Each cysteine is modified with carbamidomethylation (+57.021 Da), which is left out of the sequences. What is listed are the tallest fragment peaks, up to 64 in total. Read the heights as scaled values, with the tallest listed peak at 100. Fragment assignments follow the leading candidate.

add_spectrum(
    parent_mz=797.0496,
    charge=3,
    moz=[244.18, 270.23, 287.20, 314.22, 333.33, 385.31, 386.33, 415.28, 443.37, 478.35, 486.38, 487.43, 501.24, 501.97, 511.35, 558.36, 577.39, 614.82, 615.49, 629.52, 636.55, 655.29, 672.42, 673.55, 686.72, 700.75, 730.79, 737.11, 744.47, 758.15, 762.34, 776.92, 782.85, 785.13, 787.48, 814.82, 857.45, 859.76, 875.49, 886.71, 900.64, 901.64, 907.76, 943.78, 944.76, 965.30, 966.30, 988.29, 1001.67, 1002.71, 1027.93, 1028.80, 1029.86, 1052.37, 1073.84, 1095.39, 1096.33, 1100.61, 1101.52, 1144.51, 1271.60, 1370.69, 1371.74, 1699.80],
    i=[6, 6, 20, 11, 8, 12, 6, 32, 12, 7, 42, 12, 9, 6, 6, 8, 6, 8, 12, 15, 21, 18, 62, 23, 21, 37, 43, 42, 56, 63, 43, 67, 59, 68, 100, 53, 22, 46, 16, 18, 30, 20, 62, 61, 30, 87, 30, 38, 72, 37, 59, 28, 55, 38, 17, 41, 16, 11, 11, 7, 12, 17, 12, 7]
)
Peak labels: 244.18 (y2 +PK), 415.28 (y3 +K[+43.0058]), 486.38 (y4 +A), 672.42 (y5 +W), 787.48 (y6 +D), 900.64 (y7 +L), 1001.67 (y8 +T), 501.24 (y8++), 1100.61 (y9 +V), 614.82 (y10++ +K), 700.75 (y12++ +GN), 758.15 (y13++ +D), 814.82 (y14++ +I), 907.76 (y16++ +GE), 965.30 (y17++ +D), 1029.86 (y18++ +E), 1095.39 (y19++ +M), 730.79 (y19+++), 762.34 (b7), 875.49 (b8 +I), 859.76 (b16++), 988.29 (b18++ +WA), 1073.84 (b19++ +K[+43.0058]), 314.22 (b3-H2O), 558.36 (b5-H2O), 857.45 (b8-H2O), 1144.51 (b11-NH3), 1271.60 (b12-H2O), 636.55 (b12-H2O++), 1370.69 (b13-H2O), 1699.80 (b16-H2O), 686.72 (y18+++ or b13-NH3++), 487.43 (y4 isotope), 673.55 (y5 isotope), 901.64 (y7 isotope), 1002.71 (y8 isotope), 1371.74 (b13-H2O isotope)
Proposed peptide: EAMEDGEIDGNKVTLDWAK[+43.0058]PK
Assignment confidence: very likely
Calculated mass: 2388.1267 Da; Precursor mass error: +0.1 ppm; Matched intensity: 63%; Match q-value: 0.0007; Precursor neutral mass: 2388.127 Da; Stretches of unproven order: E1-A2, G6-E7, G10-N11, P20-K21

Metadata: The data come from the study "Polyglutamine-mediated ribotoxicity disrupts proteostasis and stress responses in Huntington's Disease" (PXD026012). The study's record names Homo sapiens and Mus musculus. The digestion used trypsin. Low-resolution MS/MS; allow 0.5 m/z on fragment masses.